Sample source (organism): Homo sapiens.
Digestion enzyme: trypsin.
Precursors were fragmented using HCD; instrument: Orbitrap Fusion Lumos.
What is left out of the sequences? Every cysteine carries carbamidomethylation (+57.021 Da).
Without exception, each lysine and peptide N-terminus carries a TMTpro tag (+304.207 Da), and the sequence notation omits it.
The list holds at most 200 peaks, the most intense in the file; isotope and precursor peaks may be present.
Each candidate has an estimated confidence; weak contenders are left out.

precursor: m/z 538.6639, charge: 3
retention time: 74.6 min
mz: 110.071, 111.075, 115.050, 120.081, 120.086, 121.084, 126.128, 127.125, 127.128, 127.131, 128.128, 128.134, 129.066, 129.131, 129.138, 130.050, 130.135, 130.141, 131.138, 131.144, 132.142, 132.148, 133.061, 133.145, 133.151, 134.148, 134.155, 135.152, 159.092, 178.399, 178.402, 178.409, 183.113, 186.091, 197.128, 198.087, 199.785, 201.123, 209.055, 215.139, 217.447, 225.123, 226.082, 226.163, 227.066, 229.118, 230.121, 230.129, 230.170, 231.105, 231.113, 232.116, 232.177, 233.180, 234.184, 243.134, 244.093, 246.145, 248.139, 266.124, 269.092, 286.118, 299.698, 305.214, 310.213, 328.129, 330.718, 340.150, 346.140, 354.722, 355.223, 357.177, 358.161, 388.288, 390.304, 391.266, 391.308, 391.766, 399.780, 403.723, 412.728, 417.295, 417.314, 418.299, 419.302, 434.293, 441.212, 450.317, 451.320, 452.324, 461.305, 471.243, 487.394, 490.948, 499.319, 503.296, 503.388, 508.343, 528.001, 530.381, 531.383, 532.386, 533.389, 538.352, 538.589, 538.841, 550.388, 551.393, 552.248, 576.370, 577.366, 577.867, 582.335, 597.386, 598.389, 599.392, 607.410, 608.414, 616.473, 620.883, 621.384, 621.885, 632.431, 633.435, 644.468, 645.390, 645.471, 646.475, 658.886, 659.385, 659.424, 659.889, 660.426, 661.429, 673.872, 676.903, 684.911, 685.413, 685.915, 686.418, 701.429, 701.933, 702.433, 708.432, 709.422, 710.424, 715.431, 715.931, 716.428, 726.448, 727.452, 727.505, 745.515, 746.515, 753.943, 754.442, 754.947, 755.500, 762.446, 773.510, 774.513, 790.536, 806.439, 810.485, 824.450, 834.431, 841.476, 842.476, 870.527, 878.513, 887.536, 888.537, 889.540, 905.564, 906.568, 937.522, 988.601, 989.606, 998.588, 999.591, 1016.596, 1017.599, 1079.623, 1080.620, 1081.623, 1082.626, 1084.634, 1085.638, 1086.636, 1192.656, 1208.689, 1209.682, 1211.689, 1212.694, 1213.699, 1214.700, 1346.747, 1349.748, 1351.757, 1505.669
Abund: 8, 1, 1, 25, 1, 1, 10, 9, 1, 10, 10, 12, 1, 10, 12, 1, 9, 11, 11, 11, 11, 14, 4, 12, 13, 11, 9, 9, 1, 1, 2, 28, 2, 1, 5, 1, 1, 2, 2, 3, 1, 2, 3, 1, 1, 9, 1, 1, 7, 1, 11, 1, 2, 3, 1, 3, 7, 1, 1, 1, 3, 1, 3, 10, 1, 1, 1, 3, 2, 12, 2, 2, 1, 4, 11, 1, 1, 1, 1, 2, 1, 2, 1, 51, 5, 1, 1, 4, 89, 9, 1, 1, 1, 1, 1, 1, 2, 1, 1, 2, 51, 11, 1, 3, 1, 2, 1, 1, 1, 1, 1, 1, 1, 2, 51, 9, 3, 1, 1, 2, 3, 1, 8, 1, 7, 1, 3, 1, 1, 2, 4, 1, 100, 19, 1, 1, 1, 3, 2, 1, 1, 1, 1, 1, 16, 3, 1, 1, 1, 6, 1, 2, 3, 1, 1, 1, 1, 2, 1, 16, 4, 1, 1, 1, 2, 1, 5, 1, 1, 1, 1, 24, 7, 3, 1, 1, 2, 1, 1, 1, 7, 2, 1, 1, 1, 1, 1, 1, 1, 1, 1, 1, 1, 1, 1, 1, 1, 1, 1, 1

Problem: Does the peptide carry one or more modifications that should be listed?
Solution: No, there is none to report.

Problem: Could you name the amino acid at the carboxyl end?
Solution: It is lysine (K).

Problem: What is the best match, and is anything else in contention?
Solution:
1) ILELDQFK - 99%

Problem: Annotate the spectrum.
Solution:
660.426  b3
451.320  y1
418.299  b1
598.389  y2
531.383  b2
120.081  imm(F)
888.537  b5
661.429  b3 iso1
773.510  b4
709.422  y3-NH3
132.148  tag reporter
133.151  tag reporter
133.145  tag reporter
129.138  tag reporter
128.134  tag reporter
131.144  tag reporter
134.148  tag reporter
130.141  tag reporter
390.304  a1
131.138  tag reporter
532.386  b2 iso1
132.142  tag reporter
127.131  tag reporter
129.131  tag reporter
305.214  whole tag
128.128  tag reporter
126.128  tag reporter
135.152  tag reporter
130.135  tag reporter
134.155  tag reporter
229.118  internal LD
127.125  tag reporter
452.324  y1 iso1
599.392  y2 iso1
632.431  a3
889.540  b5 iso1
244.093  internal DQ
1016.596  b6
726.448  y3
841.476  y4
419.302  b1 iso1
774.513  b4 iso1
340.150  internal ELD-H2O
745.515  a4
299.698  y2++
243.134  internal LE
710.424  y3-NH3 iso1
215.139  internal LE-CO
1017.599  b6 iso1
503.388  a2
824.450  y4-NH3
357.177  internal LDQ
988.601  a6
225.123  internal LE-H2O
201.123  internal LD-CO
755.500  b4-H2O
121.084  imm(F) iso1
727.452  y3 iso1
434.293  y1-NH3
633.435  a3 iso1
870.527  b5-H2O
842.476  y4 iso1
533.389  b2 iso2
708.432  y3-H2O
391.308  a1 iso1
998.588  b6-H2O
226.163  y1++
358.161  internal ELD
989.606  a6 iso1
412.728  y4-NH3++
471.243  internal LELD
127.128  tag reporter
999.591  b6-H2O iso1
230.121  internal LD iso1
746.515  a4 iso1

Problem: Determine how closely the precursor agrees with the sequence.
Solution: The m/z calculates to 538.6635, so the error is +0.8 ppm.

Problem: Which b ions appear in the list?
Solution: b1, b2, b3, b4, b5 and b6.

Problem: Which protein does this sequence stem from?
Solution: X-ray repair cross-complementing protein 6 (XRCC6, P12956), residues 116 to 123.

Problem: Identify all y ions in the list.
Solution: y1, y2, y3 and y4.